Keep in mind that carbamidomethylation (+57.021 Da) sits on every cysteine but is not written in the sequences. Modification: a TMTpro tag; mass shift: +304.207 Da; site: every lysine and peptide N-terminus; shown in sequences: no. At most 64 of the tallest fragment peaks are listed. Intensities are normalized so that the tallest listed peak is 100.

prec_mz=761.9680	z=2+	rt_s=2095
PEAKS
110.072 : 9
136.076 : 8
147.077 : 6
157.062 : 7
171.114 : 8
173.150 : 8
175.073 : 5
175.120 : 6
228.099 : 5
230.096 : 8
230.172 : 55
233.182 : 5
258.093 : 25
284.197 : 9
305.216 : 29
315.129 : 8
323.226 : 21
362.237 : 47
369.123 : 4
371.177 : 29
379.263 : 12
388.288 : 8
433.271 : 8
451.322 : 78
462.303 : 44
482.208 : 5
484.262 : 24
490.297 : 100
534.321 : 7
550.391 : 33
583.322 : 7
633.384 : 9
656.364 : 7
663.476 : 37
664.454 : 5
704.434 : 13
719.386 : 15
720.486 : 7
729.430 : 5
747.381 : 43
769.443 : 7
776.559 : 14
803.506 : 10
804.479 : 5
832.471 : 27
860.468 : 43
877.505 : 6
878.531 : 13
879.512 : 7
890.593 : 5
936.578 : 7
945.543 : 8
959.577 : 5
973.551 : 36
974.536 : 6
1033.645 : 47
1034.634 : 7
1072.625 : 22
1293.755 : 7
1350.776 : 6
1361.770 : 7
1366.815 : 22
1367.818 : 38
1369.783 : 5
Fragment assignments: 451.322 (y1) | 550.391 (y2) | 663.476 (y3) | 776.559 (y4) | 1033.645 (y6) | 362.237 (b1) | 490.297 (b2) | 747.381 (b4) | 860.468 (b5) | 973.551 (b6) | 1072.625 (b7) | 462.303 (a2) | 719.386 (a4) | 832.471 (a5) | 230.096 (internal-PC-CO) | 258.093 (internal-PC) | 371.177 (internal-PCI) | 484.262 (internal-PCIL) | 305.216 (intact tag)
Proposed sequence: GQPCILVK
Confidence: 99%
Mods: only the fixed ones; Chemical formula: C56[13C]14H121N13[15N]4O17S; Monoisotopic mass: 1521.9198 Da; Matched intensity: 62%; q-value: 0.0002; Taxon: Mus musculus; Order not shown by the fragments: P3-C4

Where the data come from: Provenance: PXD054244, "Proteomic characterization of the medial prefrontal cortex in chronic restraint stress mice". This sample is of Mus musculus origin. Sample conditions: material: medial prefrontal cortex. Digestion: trypsin. MS instrument: Orbitrap Fusion Lumos.